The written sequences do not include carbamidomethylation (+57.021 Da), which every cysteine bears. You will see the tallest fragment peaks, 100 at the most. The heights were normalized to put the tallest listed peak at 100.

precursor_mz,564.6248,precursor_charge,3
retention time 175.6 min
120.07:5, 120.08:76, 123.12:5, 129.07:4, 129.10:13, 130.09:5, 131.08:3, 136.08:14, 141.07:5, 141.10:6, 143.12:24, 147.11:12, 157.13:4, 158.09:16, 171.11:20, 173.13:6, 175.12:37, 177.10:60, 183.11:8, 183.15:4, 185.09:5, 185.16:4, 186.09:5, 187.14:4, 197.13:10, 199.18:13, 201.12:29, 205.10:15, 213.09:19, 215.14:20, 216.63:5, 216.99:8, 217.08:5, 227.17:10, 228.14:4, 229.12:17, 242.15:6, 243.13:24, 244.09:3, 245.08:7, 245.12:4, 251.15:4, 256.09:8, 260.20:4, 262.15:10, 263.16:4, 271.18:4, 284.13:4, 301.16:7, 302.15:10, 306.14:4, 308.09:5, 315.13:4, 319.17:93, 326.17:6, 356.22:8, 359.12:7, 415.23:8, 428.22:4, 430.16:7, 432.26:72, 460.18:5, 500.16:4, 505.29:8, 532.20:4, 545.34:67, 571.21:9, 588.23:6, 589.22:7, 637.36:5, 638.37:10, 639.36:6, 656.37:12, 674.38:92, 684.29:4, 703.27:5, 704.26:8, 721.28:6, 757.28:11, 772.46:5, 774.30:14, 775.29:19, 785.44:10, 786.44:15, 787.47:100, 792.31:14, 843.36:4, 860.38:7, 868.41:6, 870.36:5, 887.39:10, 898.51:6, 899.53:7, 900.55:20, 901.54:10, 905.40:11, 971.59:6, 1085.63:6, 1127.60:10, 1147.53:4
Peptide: GFGTDENAIIELLGSR
How sure: 99%
Chemical formula: C73H118N20O26
Calculated monoisotopic mass: 1690.8526 Da
Precursor mass error: -0.0 ppm
Share of listed intensity explained: 71%
Cleavages seen: 11 of 15
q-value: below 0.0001
Source protein: Annexin (anxa11b, A0A8M1PC84)
Location: 195-210
Species: Danio rerio
Neutral mass: 1690.853 Da
Stretches of unproven order: G1-F2, G3-E6
Fragment matches: {"175.12": "y1", "262.15": "y2", "319.17": "y3", "432.26": "y4", "216.63": "y4^2", "545.34": "y5", "674.38": "y6", "787.47": "y7", "900.55": "y8", "971.59": "y9", "1085.63": "y10", "205.10": "b2", "721.28": "b7", "792.31": "b8", "905.40": "b9", "1147.53": "b11", "158.09": "y1-NH3", "245.12": "y2-NH3", "301.16": "y3-H2O", "302.15": "y3-NH3", "415.23": "y4-NH3", "656.37": "y6-H2O", "460.18": "b5-H2O", "589.22": "b6-H2O", "703.27": "b7-H2O", "704.26": "b7-NH3", "774.30": "b8-H2O", "775.29": "b8-NH3", "887.39": "b9-H2O", "177.10": "a2", "143.12": "LG-CO internal", "171.11": "LG internal", "186.09": "NA internal", "199.18": "II-CO internal", "215.14": "IE-CO internal", "217.08": "TD internal", "227.17": "II internal", "243.13": "IE internal", "244.09": "EN internal", "245.08": "DE internal", "306.14": "FGT internal", "315.13": "ENA internal", "356.22": "IIE internal", "359.12": "DEN internal", "430.16": "DENA internal", "120.08": "Imm-F"}

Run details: The biological material was derived from Danio rerio. The sample: material: whole brain homogenate. Protein digestion was performed with trypsin. Analysis was carried out on Q Exactive.